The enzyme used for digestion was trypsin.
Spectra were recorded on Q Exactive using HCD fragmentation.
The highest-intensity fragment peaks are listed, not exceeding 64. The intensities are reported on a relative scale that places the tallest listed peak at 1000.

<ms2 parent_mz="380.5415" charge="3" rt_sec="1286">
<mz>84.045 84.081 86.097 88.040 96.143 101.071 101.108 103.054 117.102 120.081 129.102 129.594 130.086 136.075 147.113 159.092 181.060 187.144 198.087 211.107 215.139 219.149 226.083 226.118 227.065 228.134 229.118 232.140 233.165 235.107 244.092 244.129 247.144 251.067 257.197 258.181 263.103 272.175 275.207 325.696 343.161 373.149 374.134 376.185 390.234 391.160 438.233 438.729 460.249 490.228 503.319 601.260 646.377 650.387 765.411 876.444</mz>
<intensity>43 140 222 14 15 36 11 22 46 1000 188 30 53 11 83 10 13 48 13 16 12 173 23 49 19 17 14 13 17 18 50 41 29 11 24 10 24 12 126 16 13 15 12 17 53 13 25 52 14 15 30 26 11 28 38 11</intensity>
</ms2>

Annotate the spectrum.
imm(Q-NH3) = 84.045, imm(K-NH3) = 84.081, imm(L/I) = 86.097, imm(D) = 88.040, imm(Q) = 101.071, imm(K) = 101.108, imm(F) = 120.081, y1-H2O = 129.102, y2-NH3++ = 129.594, y1-NH3 = 130.086, y1 = 147.113, a2 = 219.149, int VQ = 228.134, int LD = 229.118, int DF-CO = 235.107, int QD = 244.092, int DK = 244.129, b2 = 247.144, y2-H2O = 257.197, y2-NH3 = 258.181, int DF = 263.103, y2 = 275.207, y5++ = 325.696, int VQD = 343.161, int DFL = 376.185, y3 = 390.234, int QDF = 391.160, y7-H2O++ = 438.233, y7-NH3++ = 438.729, b4 = 490.228, y4 = 503.319, y5 = 650.387, y6 = 765.411, y7-NH3 = 876.444

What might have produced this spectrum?
1. FVQDFLDKK	0.99

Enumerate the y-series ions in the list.
y1, y2, y3, y4, y5 and y6.

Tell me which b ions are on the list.
b2 and b4.

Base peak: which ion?
That's imm(F) at m/z 120.081, in other words the immonium ion of phenylalanine.